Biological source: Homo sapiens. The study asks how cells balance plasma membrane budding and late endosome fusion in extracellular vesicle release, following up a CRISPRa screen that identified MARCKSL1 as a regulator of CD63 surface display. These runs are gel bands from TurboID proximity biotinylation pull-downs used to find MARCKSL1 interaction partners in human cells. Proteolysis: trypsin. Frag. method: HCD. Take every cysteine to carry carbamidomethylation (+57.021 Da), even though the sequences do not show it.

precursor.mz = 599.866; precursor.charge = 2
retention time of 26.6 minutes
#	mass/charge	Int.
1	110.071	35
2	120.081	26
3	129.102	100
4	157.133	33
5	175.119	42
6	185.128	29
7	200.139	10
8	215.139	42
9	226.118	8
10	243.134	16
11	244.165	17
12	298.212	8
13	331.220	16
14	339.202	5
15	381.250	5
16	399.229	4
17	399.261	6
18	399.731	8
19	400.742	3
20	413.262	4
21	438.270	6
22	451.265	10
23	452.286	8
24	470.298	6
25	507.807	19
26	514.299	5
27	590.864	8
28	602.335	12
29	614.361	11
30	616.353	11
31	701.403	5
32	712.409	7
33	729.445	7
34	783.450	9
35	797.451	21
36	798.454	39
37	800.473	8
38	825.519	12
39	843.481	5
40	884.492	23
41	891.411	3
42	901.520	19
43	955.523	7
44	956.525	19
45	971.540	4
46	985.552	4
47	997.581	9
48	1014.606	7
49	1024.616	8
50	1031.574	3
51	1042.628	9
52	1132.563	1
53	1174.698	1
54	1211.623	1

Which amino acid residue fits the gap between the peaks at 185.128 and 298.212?
The observed gap, 113.084, agrees with the residue mass of leucine or isoleucine (L/I), 113.084.

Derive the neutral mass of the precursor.
The value is 1197.717 Da, the product of (m/z − 1.00728) and 2.

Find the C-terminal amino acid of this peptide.
Residue: arginine (R).

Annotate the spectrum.
* 157.133 = a2
* 175.119 = y1
* 185.128 = b2
* 215.139 = internal IT
* 298.212 = b3
* 331.220 = y2
* 381.250 = b4-18
* 399.261 = b4
* 400.742 = y7(2+)
* 451.265 = y8(2+)
* 452.286 = b5-18
* 470.298 = b5
* 507.807 = y9(2+)
* 590.864 = parent-18(2+)
* 616.353 = y5
* 712.409 = y6-17
* 783.450 = y7-17
* 800.473 = y7
* 884.492 = y8-17
* 901.520 = y8
* 997.581 = y9-17
* 1014.606 = y9
* 1024.616 = b10

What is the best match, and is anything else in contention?
- AIITALGVERR, 0.99